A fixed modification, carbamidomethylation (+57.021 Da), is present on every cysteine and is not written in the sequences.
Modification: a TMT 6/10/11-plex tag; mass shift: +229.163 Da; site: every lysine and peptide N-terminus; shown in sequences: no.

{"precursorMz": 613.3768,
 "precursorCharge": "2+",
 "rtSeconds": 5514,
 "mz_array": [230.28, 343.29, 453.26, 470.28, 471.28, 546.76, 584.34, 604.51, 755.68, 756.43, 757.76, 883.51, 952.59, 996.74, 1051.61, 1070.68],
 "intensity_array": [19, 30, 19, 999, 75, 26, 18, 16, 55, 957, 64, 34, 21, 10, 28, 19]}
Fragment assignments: 470.28 [y4]; 756.43 [b5]; 471.28 [b2]; 883.51 [y8]; 343.29 [b1]; 1051.61 [b8]; 952.59 [b7]; 584.34 [b3]
Proposed peptide: IQLGDPVVR
Probability correct: 0.99
Mass error: -0.2 ppm
Matched intensity: 90%
Bond coverage: 6 of 8
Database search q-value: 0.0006
From protein: DNA-directed RNA polymerases I (PAPYR_2523, A0ABQ8UQG1)
Protein's organism: Paratrimastix pyriformis
Residues the ladder does not order: G4-D5, P6-V7

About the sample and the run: Taxonomy: Paratrimastix pyriformis. Sample details: material: cells; tmt channels: differential centrifugation subcellular fractions (LOPIT). Proteins were subjected to digestion with trypsin. Instrument used: Orbitrap Fusion. Fragmentation used: CID. Fragments were measured at unit resolution, so match them within 0.5 m/z.